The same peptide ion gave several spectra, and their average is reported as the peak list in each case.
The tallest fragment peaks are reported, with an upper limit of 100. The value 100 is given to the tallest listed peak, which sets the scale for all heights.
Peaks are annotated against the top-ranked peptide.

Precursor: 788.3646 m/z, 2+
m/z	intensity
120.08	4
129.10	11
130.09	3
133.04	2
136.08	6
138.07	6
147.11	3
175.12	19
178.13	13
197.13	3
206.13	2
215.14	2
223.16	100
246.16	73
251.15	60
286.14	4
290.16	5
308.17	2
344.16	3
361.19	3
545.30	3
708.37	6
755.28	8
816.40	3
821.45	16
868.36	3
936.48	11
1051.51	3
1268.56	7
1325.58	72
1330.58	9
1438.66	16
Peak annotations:
| m/z | ion |
|---|---|
| 175.12 | y1 |
| 246.16 | y2 |
| 361.19 | y3 |
| 545.30 | y5 |
| 708.37 | y6 |
| 821.45 | y7 |
| 936.48 | y8 |
| 1051.51 | y9 |
| 1268.56 | y11 |
| 1325.58 | y12 |
| 1438.66 | y13 |
| 251.15 | b2 |
| 308.17 | b3 |
| 755.28 | b7 |
| 868.36 | b8 |
| 1330.58 | b12 |
| 344.16 | y3-NH3 |
| 290.16 | b3-H2O |
| 223.16 | a2 |
| 133.04 | immonium C(cam) |
| 136.08 | immonium Y |
Match: HIGGC[+57.0215]DDLYALDAR
How sure: 99%
Modified residues: carbamidomethylation on C5
Formula: C66H102N20O23S
Share of listed intensity explained: 89%
Cleavages seen: 11 of 13
Protein match: Glutaredoxin 3 (grxC, P0AC62)
Protein's organism: Escherichia coli
Order not fixed by the main ion series: G4-C5, A10-L11

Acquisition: Sample species: Escherichia coli. For these spectra the fragmentation method was HCD.